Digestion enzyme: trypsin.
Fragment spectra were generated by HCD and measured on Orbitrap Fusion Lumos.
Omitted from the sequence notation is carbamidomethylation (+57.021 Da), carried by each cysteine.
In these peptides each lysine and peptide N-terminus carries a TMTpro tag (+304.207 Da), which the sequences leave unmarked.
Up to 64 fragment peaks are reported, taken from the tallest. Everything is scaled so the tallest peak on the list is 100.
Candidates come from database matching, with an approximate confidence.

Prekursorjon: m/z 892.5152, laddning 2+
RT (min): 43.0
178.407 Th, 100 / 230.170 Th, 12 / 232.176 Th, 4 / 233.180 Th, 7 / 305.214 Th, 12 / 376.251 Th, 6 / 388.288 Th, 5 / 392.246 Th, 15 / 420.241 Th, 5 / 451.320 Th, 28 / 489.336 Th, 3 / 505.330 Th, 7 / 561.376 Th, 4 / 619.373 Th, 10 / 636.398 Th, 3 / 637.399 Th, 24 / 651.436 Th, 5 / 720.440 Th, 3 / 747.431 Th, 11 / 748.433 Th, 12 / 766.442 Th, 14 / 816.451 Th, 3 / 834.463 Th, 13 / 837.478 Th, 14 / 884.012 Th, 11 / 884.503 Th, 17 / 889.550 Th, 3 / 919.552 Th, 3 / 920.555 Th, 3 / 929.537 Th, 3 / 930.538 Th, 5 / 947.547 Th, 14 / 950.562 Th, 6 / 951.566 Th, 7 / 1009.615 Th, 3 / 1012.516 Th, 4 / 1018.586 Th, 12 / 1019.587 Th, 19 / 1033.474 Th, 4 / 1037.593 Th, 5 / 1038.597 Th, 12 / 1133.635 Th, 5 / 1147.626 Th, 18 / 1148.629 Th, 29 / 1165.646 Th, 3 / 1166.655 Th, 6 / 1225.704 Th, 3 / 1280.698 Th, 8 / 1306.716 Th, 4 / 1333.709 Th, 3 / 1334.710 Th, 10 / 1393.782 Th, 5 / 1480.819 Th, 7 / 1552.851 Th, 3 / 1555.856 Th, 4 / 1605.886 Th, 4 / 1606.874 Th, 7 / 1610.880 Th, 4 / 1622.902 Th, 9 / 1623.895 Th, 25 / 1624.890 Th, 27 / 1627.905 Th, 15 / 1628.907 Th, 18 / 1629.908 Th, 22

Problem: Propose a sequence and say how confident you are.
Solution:
  SLNQSLAEWK: firm, 99%

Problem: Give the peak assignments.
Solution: 305.214 is tag ion, 392.246 is b(1), 451.320 is y(1), 505.330 is b(2), 619.373 is b(3), 637.399 is y(2), 747.431 is b(4), 748.433 is y(3)-H2O, 766.442 is y(3), 816.451 is b(5)-H2O, 834.463 is b(5), 837.478 is y(4), 919.552 is a(6), 920.555 is a(6) isotope, 929.537 is b(6)-H2O, 947.547 is b(6), 950.562 is y(5), 951.566 is y(5) isotope, 1018.586 is b(7), 1019.587 is y(6)-H2O, 1037.593 is y(6), 1147.626 is b(8), 1148.629 is y(7)-NH3, 1165.646 is y(7), 1333.709 is b(9)

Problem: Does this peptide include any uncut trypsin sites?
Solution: It has none.